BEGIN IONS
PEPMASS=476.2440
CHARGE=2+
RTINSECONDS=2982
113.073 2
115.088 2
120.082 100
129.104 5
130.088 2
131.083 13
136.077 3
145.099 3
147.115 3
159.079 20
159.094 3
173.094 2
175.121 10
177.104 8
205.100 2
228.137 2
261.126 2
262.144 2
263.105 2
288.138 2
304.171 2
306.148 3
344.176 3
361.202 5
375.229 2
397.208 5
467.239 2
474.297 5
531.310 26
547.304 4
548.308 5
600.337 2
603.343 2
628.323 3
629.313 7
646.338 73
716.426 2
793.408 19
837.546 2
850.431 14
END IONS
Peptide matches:
* TGFN(deam)GLWR (prob. 99%)
Theoretical neutral mass: 950.4610 Da | Cleavages seen: 6 of 7 | Precursor neutral mass: 950.473 Da | Stretches of unproven order: G5-L6
Identified fragments: immonium F 120.082, a2 131.083, b2 159.079, immonium W 159.094, y1 175.121, internal-GF-CO 177.104, internal-GF 205.100, internal-FN(deam) 263.105, b3-H2O 288.138, b3 306.148, y2-NH3 344.176, y2 361.202, y6^2+ 397.208, parent-H2O^2+ 467.239, y4 531.310, y5-NH3 629.313, y5 646.338, y6 793.408, y7 850.431

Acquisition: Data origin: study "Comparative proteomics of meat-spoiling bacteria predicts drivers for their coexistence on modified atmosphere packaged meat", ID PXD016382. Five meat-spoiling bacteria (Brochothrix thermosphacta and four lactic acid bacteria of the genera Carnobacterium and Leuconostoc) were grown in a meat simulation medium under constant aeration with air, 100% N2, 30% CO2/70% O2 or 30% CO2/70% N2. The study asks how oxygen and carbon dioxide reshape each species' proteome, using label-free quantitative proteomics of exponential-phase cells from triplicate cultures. The sample: material: bacterial cells; medium: meat simulation medium; time: exponential growth phase. The digesting enzyme was trypsin. MS instrument: Q Exactive HF-X | fragmentation: HCD.